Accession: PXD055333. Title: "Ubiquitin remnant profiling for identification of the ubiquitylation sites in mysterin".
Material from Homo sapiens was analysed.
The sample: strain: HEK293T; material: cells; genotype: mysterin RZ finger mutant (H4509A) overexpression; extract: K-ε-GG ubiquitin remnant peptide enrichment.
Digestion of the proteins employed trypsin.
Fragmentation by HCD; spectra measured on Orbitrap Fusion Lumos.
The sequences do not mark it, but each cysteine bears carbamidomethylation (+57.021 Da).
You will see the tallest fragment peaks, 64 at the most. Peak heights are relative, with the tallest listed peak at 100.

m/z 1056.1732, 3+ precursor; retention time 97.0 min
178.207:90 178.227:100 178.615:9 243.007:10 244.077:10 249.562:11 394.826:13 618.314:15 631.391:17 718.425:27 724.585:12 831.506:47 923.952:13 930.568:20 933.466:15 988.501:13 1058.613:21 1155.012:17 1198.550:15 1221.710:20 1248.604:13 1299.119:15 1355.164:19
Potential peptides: {"LLEDFLQEGEEPDEDDAYQVLSTLK[+114.0429]R": "90%"}
Theoretical neutral mass: 3165.4990 Da; Share of listed intensity explained: 32%; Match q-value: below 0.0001; Source protein: Cohesin subunit SA-2 (STAG2, Q8N3U4); Protein positions: 668-693; Taxon: Homo sapiens; Measured neutral mass: 3165.498 Da
Ion assignments:
- 618.314: b5+
- 631.391: y4+
- 718.425: y5+
- 831.506: y6+
- 923.952: y15-NH3++
- 930.568: y7+
- 988.501: b8+
- 1221.710: y9+